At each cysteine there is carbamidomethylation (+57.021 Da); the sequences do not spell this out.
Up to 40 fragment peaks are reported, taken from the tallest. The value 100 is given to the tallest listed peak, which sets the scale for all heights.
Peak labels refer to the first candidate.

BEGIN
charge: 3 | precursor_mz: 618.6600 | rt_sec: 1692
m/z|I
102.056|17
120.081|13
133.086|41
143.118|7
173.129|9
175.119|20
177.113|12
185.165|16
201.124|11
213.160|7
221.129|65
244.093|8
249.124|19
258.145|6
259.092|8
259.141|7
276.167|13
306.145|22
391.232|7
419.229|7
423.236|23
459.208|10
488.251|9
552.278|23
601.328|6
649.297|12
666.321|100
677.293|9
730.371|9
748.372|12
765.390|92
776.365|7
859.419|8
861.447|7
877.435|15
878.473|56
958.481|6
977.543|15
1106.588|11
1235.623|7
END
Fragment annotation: 102.056 is imm(E), 120.081 is imm(F), 173.129 is internal IS-CO, 175.119 is y1, 185.165 is internal VL-CO, 201.124 is internal IS, 213.160 is internal VL, 221.129 is a2, 244.093 is internal NE, 249.124 is b2, 258.145 is internal GIS, 259.092 is internal EE, 259.141 is y2-NH3, 276.167 is y2, 306.145 is b3, 391.232 is a4, 419.229 is b4, 423.236 is y3, 459.208 is internal SLEE, 488.251 is b5-H2O, 552.278 is y4, 649.297 is y5-NH3, 666.321 is y5, 730.371 is b7-H2O, 765.390 is y6, 859.419 is b8-H2O, 861.447 is y7-NH3, 877.435 is b8, 878.473 is y7, 958.481 is b9-H2O, 977.543 is y8, 1106.588 is y9, 1235.623 is y10
Assignment: TFGISLEEVLVNEFTR
ID confidence: near certain
Alternative assignments: none found
Mass error: +0.6 ppm
Explained intensity: 88%
Bond coverage: 13 of 15
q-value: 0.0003
Protein: Rho GTPase-activating protein 36 (ARHGAP36, Q6ZRI8)
Position in protein: 112-127
Precursor neutral mass: 1852.958 Da

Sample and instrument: The study's record names Homo sapiens and Mus musculus. Mouse cerebellum lysed in 8 M urea, in-solution trypsin digestion, label-free nLC-ESI-MS/MS on Orbitrap Exploris 480; sacsin immunoprecipitation eluates from differentiated SH-SY5Y cells analysed on Q Exactive HF. The sample: strain: SH-SY5Y; material: SH-SY5Y cells differentiated into neurons; genotype: SACS knockout; treatment: anti-sacsin immunoprecipitation; extract: sacsin immunoprecipitation eluate; method: Q Exactive HF. The protease here was trypsin. Fragmentation by HCD.